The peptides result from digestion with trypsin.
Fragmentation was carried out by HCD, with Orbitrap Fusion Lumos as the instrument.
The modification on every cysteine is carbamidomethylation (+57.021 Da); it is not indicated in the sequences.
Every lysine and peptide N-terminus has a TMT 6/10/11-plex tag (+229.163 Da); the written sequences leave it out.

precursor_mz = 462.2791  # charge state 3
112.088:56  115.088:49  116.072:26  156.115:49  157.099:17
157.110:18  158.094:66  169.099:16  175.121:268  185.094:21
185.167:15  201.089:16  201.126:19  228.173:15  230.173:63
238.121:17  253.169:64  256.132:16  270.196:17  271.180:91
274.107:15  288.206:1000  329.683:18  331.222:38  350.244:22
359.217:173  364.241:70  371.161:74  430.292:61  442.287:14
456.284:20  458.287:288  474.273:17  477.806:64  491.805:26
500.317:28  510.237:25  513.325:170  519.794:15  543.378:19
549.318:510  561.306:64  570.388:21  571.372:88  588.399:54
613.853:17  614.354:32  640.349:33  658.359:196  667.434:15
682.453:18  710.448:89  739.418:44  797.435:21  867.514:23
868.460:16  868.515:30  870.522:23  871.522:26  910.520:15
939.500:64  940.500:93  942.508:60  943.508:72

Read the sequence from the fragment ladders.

Precursor m/z 462.2791 at 3+ works out to 1383.815 Da neutral mass.

Reading the y ions from the C-terminus, with water plus a proton (19.018) as the start:
y1 175.121: +156.103 = R
y2 288.206: +113.085 = L/I
y 474.273: +186.067 = possibly W, or A + D, or E + G (order not shown)
y 561.306: +87.033 = S
y 658.359: +97.053 = P
MH+ exceeds the last y ion by 726.46, corresponding to an unread stretch

b ions: N-terminus first, starting mass one proton (1.007):
b1 359.217: +358.210 = E with the terminal +229.16
b2 458.287: +99.070 = V
b3 571.372: +113.085 = L/I

From b 571.372, y 658.359 and the neutral mass: 156.10 = R

Partial sequence: EVLRPS{186.067}LR. Read L as L or I.

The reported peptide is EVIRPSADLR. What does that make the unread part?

Gap 186.067 -> AD (186.064)
Peptide mass: 1383.804 Da (calculated).

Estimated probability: 0.99
Fragment annotation: 175.121 -> y1+ +R; 288.206 -> y2+ +L; 474.273 -> y4+ +AD; 561.306 -> y5+ +S; 658.359 -> y6+ +P; 329.683 -> y6++; 359.217 -> b1+ +E; 458.287 -> b2+ +V; 571.372 -> b3+ +I; 364.241 -> b4++ +R; 456.284 -> b6++ +PS; 491.805 -> b7++ +A; 549.318 -> b8++ +D; 157.110 -> y1-H2O+; 158.094 -> y1-NH3+; 270.196 -> y2-H2O+; 271.180 -> y2-NH3+; 640.349 -> y6-H2O+; 797.435 -> y7-NH3+; 910.520 -> y8-NH3+; 710.448 -> b4-NH3+; 331.222 -> a1+; 430.292 -> a2+; 543.378 -> a3+; 157.099 -> internal PS-CO; 185.094 -> internal PS; 238.121 -> internal PSA-H2O; 256.132 -> internal PSA; 274.107 -> internal SAD; 371.161 -> internal PSAD; 112.088 -> imm(R-NH3); 230.173 -> cleaved tag